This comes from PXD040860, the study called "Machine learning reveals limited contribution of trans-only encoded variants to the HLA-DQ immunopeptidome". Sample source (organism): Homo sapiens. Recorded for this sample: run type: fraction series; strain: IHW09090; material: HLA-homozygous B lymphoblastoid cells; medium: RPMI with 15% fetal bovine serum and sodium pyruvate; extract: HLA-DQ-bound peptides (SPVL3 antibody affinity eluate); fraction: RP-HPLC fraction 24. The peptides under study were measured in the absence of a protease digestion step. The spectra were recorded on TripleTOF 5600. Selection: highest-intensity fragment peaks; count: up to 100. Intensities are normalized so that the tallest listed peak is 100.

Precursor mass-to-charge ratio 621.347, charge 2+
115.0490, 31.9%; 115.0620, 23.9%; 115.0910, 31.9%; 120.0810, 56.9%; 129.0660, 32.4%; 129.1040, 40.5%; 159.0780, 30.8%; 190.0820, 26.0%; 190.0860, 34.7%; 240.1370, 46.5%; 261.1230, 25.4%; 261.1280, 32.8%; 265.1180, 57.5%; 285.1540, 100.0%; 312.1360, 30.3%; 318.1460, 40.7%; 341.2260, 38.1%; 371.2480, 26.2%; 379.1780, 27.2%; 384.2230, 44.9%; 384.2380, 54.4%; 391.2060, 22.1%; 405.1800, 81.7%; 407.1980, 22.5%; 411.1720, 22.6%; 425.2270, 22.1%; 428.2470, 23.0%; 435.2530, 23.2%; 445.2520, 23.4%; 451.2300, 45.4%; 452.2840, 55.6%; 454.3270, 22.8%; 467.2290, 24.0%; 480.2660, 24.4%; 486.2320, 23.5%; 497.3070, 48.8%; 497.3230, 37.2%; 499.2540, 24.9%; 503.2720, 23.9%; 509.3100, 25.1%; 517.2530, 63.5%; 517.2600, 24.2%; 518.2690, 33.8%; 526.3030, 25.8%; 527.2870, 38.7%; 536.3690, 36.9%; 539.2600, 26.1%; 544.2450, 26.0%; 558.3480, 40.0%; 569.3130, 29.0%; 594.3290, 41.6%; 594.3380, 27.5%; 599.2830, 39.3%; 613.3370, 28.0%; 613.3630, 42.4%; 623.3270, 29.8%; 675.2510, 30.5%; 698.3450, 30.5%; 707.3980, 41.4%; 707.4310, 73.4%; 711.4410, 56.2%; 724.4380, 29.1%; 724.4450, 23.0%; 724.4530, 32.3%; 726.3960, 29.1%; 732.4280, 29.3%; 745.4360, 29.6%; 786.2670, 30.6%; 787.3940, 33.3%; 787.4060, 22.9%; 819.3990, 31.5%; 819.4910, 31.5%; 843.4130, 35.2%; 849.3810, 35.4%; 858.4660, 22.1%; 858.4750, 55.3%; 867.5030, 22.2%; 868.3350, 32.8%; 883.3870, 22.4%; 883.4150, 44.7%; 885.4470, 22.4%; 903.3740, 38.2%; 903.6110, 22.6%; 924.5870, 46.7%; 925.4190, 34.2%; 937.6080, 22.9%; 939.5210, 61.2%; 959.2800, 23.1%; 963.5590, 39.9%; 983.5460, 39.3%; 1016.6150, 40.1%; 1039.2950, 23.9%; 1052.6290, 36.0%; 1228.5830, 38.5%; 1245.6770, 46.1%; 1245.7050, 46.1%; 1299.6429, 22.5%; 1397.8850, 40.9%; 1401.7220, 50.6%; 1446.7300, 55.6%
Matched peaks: 190.0820 is y3+, 261.1230 is y4+, 318.1460 is y5+, 405.1800 is y6+, 858.4660 is y11+, 285.1540 is b3+, 384.2230 is b4+, 497.3070 is b5+, 724.4380 is b8+, 1052.6290 is b12+, 115.0490 is y2-H2O+, 613.3370 is y8-H2O+, 939.5210 is y12-H2O+, 594.3290 is b7-NH3+, 707.3980 is b8-NH3+, 963.5590 is b11-H2O+
Potential peptides:
1) LGNVLGGLISGAGGG [99%]
Modified residues: none
Formula: C53H92N16O18
Theoretical neutral mass: 1240.6776 Da
Share of listed intensity explained: 20%
Cleavages seen: 8 of 14
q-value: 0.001
Protein: Calpain small subunit 1 (CAPNS1, P04632)
Residues: 25-39
Stretches of unproven order: L1-N3, G6-L8